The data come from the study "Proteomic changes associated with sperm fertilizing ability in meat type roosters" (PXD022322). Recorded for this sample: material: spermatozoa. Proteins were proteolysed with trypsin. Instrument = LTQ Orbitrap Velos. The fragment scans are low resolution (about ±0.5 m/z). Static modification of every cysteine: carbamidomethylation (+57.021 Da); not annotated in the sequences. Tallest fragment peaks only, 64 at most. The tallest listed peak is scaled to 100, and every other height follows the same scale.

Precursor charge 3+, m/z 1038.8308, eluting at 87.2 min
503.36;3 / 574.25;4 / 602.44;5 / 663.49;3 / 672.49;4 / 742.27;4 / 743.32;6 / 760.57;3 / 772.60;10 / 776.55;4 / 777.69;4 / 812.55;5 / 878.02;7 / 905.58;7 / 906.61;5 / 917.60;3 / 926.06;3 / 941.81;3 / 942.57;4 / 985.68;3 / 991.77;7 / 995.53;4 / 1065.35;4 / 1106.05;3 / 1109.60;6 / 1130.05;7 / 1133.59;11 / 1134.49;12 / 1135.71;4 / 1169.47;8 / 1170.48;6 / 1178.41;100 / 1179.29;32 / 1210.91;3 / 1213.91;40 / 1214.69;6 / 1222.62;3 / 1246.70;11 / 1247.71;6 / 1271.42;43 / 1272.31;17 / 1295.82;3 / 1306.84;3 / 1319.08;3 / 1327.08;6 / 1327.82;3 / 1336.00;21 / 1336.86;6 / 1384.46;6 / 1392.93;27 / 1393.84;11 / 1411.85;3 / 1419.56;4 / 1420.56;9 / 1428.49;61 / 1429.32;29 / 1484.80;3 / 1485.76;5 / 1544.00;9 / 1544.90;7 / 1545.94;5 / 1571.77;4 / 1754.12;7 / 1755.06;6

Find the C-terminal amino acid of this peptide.
Lysine, K.

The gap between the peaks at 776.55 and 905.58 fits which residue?
Gap 129.03: glutamate (E), residue mass 129.04.

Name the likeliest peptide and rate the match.
CVANEDAPECSKPLPSIILDEICQVEK (high)

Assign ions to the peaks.
y4 503.36, b5 574.25, y5 663.49, b7-NH3 743.32, b7 760.57, y13 2+ 772.60, y6 776.55, y7 905.58, y16 2+ 941.81, b18 2+ 991.77, y18 2+ 1065.35, y9 1133.59, y20 2+ 1178.41, y21 2+ 1213.91, y10 1246.70, y10 isotope 1247.71, y22 2+ 1271.42, b23 2+ 1306.84, y23 2+ 1336.00, y24 2+ 1392.93, b25 2+ 1420.56, y25 2+ 1428.49, b26 2+ 1484.80, y13 1544.00, y13 isotope 1544.90, b14 1571.77, y15 1754.12, y15 isotope 1755.06

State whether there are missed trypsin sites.
Missed sites: 0.

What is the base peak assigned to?
The peak at m/z 1178.41 is assigned to y20 2+, which represents the last 20 residues (PECSKPLPSIILDEICQVEK), charge 2+.

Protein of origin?
Albumin (ALB, P19121), residues 80 to 106.

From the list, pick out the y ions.
y4, y5, y6, y7, y9, y10, y13, y15, y16, y18, y20, y21, y22, y23, y24 and y25.